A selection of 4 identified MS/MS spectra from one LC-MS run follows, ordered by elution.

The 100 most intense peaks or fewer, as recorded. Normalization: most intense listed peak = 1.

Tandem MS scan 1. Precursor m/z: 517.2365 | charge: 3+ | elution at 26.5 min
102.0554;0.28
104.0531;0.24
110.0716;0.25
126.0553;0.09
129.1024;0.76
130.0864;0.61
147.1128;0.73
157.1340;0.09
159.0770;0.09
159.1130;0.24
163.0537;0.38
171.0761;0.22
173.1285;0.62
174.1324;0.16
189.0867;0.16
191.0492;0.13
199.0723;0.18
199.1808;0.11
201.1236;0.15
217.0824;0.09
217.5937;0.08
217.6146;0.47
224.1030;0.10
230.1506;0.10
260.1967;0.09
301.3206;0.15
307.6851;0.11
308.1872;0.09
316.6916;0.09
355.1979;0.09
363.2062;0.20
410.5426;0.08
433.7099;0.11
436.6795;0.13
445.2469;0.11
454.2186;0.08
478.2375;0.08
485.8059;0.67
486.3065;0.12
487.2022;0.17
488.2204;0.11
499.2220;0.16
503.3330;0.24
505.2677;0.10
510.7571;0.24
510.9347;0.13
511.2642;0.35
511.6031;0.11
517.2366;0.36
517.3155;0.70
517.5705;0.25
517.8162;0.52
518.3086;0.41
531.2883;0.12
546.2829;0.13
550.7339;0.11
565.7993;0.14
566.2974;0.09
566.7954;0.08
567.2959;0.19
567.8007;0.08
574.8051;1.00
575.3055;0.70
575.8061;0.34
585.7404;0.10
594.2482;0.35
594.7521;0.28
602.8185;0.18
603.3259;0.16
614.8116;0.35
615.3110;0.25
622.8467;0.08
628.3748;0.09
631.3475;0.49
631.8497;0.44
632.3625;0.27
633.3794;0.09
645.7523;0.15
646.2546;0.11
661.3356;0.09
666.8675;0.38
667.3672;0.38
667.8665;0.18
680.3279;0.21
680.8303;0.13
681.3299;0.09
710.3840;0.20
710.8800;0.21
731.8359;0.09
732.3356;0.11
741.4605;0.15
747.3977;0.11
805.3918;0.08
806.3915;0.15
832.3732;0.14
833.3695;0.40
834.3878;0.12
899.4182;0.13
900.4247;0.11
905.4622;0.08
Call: ASGFCAPRYM(+15.99)SCLK, good
Error: -0.7 ppm
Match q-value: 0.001
Species: Mus musculus
Matched peaks: 104.0531 is immonium M, 129.1024 is y1-H2O, 130.0864 is y1-NH3, 147.1128 is y1, 159.0770 is b2, 260.1967 is y2, 363.2062 is y3, 517.2366 is p^3, 517.5705 is p^3 M+1, 550.7339 is b10^2, 585.7404 is b11-NH3^2, 594.2482 is b11^2, 594.7521 is b11^2 M+1, 645.7523 is b12^2, 646.2546 is b12^2 M+1, 899.4182 is y7-NH3, 900.4247 is y7-NH3 M+1

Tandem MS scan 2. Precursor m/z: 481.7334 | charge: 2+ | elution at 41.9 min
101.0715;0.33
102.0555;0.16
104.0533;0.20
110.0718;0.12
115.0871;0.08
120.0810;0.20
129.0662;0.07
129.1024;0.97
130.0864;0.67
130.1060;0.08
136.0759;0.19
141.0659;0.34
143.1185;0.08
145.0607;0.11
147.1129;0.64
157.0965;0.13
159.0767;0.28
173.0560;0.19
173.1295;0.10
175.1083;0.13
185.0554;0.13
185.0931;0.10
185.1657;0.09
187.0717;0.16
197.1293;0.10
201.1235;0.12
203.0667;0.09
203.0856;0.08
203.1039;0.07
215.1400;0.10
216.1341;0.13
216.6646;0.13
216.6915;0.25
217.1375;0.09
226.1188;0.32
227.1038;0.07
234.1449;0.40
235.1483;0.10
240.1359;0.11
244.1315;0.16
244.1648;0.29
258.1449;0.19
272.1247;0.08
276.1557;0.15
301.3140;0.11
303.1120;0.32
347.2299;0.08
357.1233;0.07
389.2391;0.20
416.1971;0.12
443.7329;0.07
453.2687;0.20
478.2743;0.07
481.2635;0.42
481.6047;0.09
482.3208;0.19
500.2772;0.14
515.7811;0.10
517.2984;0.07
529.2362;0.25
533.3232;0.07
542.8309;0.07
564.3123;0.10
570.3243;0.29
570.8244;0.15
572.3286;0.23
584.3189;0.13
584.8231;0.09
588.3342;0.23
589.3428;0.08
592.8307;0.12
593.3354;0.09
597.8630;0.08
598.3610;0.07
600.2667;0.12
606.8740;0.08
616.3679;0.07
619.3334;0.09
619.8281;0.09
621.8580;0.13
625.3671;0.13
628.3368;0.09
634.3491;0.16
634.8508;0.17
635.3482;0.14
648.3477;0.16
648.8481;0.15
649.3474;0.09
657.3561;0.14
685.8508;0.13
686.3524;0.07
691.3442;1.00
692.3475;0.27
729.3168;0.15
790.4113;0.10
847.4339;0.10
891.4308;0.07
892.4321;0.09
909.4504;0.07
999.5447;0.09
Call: DGVCAQIEK, firm
Error: -1.7 ppm
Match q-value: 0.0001
Species: Mus musculus
Matched peaks: 101.0715 is immonium Q, 102.0555 is immonium E, 129.1024 is y1-H2O, 130.0864 is y1-NH3, 130.1060 is y1-H2O M+1, 145.0607 is a2, 147.1129 is y1, 173.0560 is b2, 244.1315 is a3, 258.1449 is y2-H2O, 272.1247 is b3, 276.1557 is y2, 303.1120 is CAQ internal, 357.1233 is b4-H2O, 389.2391 is y3, 416.1971 is CAQI internal, 517.2984 is y4, 570.3243 is y5-H2O, 588.3342 is y5, 589.3428 is y5 M+1, 691.3442 is y6, 692.3475 is y6 M+1, 790.4113 is y7, 847.4339 is y8

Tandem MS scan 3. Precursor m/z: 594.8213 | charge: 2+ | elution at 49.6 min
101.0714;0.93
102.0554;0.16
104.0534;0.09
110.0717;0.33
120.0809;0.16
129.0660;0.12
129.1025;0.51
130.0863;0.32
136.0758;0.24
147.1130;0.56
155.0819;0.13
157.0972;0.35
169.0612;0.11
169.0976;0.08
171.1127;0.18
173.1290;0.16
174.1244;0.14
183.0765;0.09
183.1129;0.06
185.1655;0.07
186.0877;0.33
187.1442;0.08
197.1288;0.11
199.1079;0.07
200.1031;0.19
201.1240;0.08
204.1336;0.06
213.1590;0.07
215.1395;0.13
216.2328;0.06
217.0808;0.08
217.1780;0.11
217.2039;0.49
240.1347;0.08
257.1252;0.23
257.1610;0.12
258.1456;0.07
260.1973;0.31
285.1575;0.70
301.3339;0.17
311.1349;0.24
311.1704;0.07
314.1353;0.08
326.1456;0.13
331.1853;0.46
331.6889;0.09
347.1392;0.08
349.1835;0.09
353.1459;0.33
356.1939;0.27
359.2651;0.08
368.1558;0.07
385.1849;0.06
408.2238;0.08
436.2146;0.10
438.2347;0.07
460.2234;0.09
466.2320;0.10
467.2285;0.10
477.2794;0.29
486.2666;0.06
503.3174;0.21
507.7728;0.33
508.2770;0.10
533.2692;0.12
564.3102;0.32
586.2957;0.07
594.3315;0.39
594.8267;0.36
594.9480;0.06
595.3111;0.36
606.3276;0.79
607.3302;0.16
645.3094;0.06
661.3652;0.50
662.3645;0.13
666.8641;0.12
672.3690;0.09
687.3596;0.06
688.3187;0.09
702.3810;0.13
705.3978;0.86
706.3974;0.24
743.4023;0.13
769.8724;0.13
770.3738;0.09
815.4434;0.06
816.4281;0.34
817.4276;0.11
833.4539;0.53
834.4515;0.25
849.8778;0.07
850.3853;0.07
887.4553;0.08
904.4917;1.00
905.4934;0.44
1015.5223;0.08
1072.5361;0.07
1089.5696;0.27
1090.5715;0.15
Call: VGQAQVCGSVLK, firm
Error: -4.4 ppm
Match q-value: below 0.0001
Species: Mus musculus
Matched peaks: 101.0714 is immonium Q, 129.1025 is a2, 130.0863 is y1-NH3, 147.1130 is y1, 157.0972 is b2, 185.1655 is VL-CO internal, 186.0877 is GQ internal, 200.1031 is QA internal, 213.1590 is VL internal, 257.1252 is GQA internal, 257.1610 is a3, 260.1973 is y2, 285.1575 is b3, 347.1392 is VCGS internal, 356.1939 is b4, 359.2651 is y3, 385.1849 is GQAQ internal, 408.2238 is y8-H2O^2, 467.2285 is b5-NH3, 503.3174 is y5, 507.7728 is y10-H2O^2, 508.2770 is y10-H2O^2 M+1, 594.8267 is p^2, 606.3276 is y6, 607.3302 is y6 M+1, 705.3978 is y7, 706.3974 is y7 M+1, 815.4434 is y8-H2O, 816.4281 is y8-NH3, 817.4276 is y8-NH3 M+1, 833.4539 is y8, 834.4515 is y8 M+1, 887.4553 is y9-NH3, 904.4917 is y9, 905.4934 is y9 M+1, 1015.5223 is y10-NH3, 1072.5361 is y11-NH3, 1089.5696 is y11, 1090.5715 is y11 M+1

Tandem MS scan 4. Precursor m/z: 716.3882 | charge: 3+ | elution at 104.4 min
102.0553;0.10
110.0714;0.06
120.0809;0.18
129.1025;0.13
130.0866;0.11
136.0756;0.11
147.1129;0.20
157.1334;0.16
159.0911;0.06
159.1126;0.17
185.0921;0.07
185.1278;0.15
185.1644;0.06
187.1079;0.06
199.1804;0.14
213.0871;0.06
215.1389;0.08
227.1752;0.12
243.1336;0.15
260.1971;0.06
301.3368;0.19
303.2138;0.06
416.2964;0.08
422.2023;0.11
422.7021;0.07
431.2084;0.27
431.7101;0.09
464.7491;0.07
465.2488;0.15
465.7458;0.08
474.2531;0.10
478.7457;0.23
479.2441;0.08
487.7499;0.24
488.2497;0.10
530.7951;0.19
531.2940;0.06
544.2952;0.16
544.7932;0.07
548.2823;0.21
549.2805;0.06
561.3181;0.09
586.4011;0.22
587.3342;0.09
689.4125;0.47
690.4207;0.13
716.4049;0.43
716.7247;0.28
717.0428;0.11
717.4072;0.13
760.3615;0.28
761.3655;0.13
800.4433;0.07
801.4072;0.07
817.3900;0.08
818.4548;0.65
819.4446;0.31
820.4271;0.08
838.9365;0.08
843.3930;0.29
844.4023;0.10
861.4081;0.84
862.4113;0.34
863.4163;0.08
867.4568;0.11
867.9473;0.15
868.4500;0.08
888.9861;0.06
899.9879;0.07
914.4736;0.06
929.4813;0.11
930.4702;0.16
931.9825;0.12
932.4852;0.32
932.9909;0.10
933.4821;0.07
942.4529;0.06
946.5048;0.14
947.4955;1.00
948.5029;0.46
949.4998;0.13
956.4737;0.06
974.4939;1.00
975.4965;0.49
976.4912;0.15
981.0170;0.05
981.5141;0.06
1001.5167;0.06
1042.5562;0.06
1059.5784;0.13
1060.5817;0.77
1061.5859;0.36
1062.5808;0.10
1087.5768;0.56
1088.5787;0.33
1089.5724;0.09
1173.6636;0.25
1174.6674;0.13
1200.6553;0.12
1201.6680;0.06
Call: DRYLPDTLLLEECGLLRK, firm
Error: -1.3 ppm
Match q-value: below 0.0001
Species: Mus musculus
Matched peaks: 102.0553 is immonium E, 129.1025 is y1-H2O, 130.0866 is y1-NH3, 136.0756 is immonium Y, 147.1129 is y1, 185.0921 is PD-CO internal, 199.1804 is LL-CO internal, 213.0871 is PD internal, 215.1389 is TL internal, 227.1752 is LL internal, 243.1336 is LE internal, 303.2138 is y2, 416.2964 is y3, 422.2023 is b7-H2O^2, 422.7021 is b7-H2O^2 M+1, 431.2084 is b7^2, 431.7101 is b7^2 M+1, 465.2488 is y8-H2O^2, 465.7458 is y8-H2O^2 M+1, 474.2531 is y8^2, 478.7457 is b8-H2O^2, 479.2441 is b8-H2O^2 M+1, 487.7499 is b8^2, 488.2497 is b8^2 M+1, 530.7951 is y9^2, 531.2940 is y9^2 M+1, 544.2952 is b9^2, 544.7932 is b9^2 M+1, 548.2823 is b4, 549.2805 is b4 M+1, 586.4011 is y5, 587.3342 is y10^2, 689.4125 is y6, 690.4207 is y6 M+1, 760.3615 is b6, 761.3655 is b6 M+1, 800.4433 is y14^2, 818.4548 is y7, 843.3930 is b7-H2O, 844.4023 is b7-H2O M+1, 861.4081 is b7, 862.4113 is b7 M+1, 863.4163 is b7 M+2, 929.4813 is y8-H2O, 930.4702 is y8-NH3, 946.5048 is a8, 947.4955 is y8, 948.5029 is y8 M+1, 949.4998 is y8 M+2, 956.4737 is b8-H2O, 974.4939 is b8, 975.4965 is b8 M+1, 976.4912 is b8 M+2, 1059.5784 is a9, 1060.5817 is y9, 1061.5859 is y9 M+1, 1062.5808 is y9 M+2, 1087.5768 is b9, 1088.5787 is b9 M+1, 1089.5724 is b9 M+2, 1173.6636 is y10, 1174.6674 is y10 M+1, 1200.6553 is b10, 1201.6680 is b10 M+1

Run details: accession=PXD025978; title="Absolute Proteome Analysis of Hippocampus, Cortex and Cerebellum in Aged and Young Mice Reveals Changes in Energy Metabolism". Biological source: Mus musculus. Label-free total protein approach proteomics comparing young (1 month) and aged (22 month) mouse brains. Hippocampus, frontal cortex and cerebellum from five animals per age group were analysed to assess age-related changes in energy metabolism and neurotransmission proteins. Proteins were digested with trypsin. Which instrument and fragmentation? Q Exactive HF and HCD.